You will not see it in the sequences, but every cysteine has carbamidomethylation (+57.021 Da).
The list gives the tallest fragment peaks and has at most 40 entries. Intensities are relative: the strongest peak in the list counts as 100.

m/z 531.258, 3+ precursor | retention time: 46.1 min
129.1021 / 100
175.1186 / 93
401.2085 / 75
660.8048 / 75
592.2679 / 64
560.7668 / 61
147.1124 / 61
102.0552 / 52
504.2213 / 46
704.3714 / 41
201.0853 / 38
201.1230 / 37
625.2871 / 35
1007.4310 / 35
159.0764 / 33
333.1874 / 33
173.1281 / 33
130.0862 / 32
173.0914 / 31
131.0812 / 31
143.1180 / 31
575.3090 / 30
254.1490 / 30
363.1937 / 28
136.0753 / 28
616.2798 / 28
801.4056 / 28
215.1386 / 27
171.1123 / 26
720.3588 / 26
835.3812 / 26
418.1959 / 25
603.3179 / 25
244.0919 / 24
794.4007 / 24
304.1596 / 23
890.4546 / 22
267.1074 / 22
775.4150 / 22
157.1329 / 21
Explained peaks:
| m/z | ion |
|---|---|
| 175.1186 | y(1) |
| 660.8048 | y(13)(2+) |
| 592.2679 | y(6) |
| 560.7668 | y(11)(2+) |
| 102.0552 | imm E |
| 504.2213 | y(10)(2+) |
| 201.0853 | int. AE |
| 201.1230 | int. SL |
| 625.2871 | y(12)(2+) |
| 1007.4310 | y(10) |
| 159.0764 | b(2) |
| 333.1874 | y(3) |
| 173.1281 | int. SL-28 |
| 173.0914 | int. AE-28 |
| 131.0812 | a(2) |
| 143.1180 | int. LG-28 |
| 254.1490 | b(3)-18 |
| 616.2798 | y(12)-18(2+) |
| 171.1123 | int. LG |
| 720.3588 | y(7) |
| 835.3812 | y(8) |
| 418.1959 | y(8)(2+) |
| 244.0919 | int. GDA |
Peptide: ASLAELGDDKSGDASR [0.99]
Chemical formula: C63H106N20O28
Matched intensity: 60%
Backbone bonds with an ion: 10 of 15
Species: Homo sapiens
Measured neutral mass: 1590.752 Da

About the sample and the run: Origin (species): Homo sapiens. Sample conditions: material: ejaculated spermatozoa. Tandem mass spectra were obtained by HCD.